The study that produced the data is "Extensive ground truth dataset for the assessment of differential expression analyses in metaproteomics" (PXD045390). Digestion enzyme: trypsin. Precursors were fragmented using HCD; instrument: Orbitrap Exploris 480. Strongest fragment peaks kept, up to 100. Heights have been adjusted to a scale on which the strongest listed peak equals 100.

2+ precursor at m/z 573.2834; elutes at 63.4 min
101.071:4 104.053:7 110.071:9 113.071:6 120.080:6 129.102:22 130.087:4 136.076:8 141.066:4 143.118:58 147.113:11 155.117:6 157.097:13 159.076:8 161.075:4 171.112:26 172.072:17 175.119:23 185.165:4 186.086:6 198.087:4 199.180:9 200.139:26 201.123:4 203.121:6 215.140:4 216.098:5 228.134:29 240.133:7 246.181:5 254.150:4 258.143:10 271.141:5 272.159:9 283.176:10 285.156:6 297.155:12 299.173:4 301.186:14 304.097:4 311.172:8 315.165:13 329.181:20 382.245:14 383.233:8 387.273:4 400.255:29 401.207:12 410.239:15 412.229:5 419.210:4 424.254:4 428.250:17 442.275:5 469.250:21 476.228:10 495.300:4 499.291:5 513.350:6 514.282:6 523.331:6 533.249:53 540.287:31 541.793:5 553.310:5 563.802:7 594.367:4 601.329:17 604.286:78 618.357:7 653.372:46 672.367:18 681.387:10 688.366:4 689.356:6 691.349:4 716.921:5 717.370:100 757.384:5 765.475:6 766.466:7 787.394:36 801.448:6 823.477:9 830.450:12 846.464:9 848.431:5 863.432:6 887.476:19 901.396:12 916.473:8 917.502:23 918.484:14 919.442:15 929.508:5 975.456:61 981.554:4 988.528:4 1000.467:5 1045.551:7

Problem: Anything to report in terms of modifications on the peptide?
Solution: No, none.

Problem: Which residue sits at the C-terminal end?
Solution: R, that is, arginine.

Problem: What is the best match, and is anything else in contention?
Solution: AVGMDASLPER [firm, 99%]

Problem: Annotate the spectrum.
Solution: 975.456 y9 | 143.118 a2 | 787.394 y7 | 228.134 b3 | 200.139 a3 | 171.112 b2 | 175.119 y1 | 672.367 y6 | 601.329 y5 | 272.159 int(ASL) | 104.053 imm. M | 304.097 int(GMD) | 254.150 int(ASL-H2O)
Looks chimeric with: VGTGIIAGGPM[+15.9949]R/2 at m/z 572.81, with 157.097 b2 | 258.143 b3 | 315.165 b4 | 428.250 b5 | 476.228 y4 | 533.249 y5 | 604.286 y6 | 717.370 y7 | 830.450 y8 | 887.476 y9 | 988.528 y10 | 1045.551 y11